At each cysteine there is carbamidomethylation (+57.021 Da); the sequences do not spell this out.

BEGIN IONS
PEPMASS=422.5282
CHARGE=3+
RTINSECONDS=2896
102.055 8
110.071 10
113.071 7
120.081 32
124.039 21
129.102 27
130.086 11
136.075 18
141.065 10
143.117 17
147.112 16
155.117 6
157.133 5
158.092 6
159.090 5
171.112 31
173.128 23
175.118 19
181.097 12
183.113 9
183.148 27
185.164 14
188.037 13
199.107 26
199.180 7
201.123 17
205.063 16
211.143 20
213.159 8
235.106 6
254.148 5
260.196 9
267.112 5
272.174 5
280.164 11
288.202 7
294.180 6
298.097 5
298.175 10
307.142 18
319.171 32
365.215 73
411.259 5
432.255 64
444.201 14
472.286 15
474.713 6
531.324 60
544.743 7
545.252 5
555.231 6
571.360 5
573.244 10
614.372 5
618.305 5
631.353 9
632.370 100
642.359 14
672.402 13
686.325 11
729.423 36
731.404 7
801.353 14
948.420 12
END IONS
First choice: LGM[Oxidation]FN[Deamidated]IQ[Deamidated]HCK 99%
PTMs: oxidation on M3, deamidation on N5 and deamidation on Q7
Formula: C54H84N14O17S2
Calculated monoisotopic mass: 1264.5580 Da
Precursor error: +3.7 ppm
Bond coverage: 8 of 9
Protein match: Alpha-1-antitrypsin (SERPINA1, P01009)
Neutral mass: 1264.563 Da
Peak identities: 120.081 imm. F | 171.112 b2 | 129.102 y1-H2O | 307.142 y2 | 143.117 a2 | 147.112 y1 | 444.201 y3 | 801.353 y6 | 948.420 y7 | 130.086 y1-NH3 | 686.325 y5 | 110.071 imm. H | 573.244 y4 | 555.231 y4-H2O | 474.713 y7++ | 254.148 b3-CH4SO

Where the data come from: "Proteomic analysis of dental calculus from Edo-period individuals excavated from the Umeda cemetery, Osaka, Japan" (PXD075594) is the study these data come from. Sample source (organism): Homo sapiens. Conditions of this sample: material: dental calculus (archaeological). Peptides were generated by digestion with trypsin. The measurements used Q Exactive Plus as the mass spectrometer and HCD for fragmentation.